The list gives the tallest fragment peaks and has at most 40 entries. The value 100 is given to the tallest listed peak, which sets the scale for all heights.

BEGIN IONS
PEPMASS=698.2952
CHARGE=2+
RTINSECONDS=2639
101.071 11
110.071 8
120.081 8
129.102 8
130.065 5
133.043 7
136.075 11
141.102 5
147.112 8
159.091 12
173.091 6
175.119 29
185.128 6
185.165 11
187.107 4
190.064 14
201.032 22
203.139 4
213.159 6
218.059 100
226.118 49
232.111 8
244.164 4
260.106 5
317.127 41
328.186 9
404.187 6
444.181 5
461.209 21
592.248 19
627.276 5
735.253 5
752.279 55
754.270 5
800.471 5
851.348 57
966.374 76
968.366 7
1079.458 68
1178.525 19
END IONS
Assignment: GC(cam)VLDVC(cam)MGGGDR
Confidence in the match: near certain, 99%
Competing matches: nothing close
PTMs: carbamidomethylation on C2 and carbamidomethylation on C7
Molecular formula: C53H90N18O20S3
Calculated monoisotopic mass: 1394.5741 Da
Share of listed intensity explained: 74%
Backbone bonds with an ion: 9 of 12
Protein: IgGFc-binding protein (FCGBP, Q9Y6R7)
Observed mass: 1394.576 Da
Order taken from the database: G1-C2, G10-D12
Marked peaks:
C(cam) immonium	133.04
y1	175.12
internal-VL-CO	185.17
a2	190.06
internal-VL	213.16
b2	218.06
internal-C(cam)V-CO	232.11
internal-C(cam)V	260.11
b3	317.13
internal-VLD	328.19
y4	404.19
y5-NH3	444.18
y5	461.21
y6	592.25
y7-NH3	735.25
y7	752.28
y8	851.35
y9	966.37
y10	1079.46
y11	1178.53

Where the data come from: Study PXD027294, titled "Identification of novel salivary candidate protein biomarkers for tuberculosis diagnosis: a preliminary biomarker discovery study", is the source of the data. This one is from Homo sapiens. Experimental condition: material: saliva. Enzymatic digestion was performed using trypsin. Spectra from Q Exactive, fragmentation method HCD.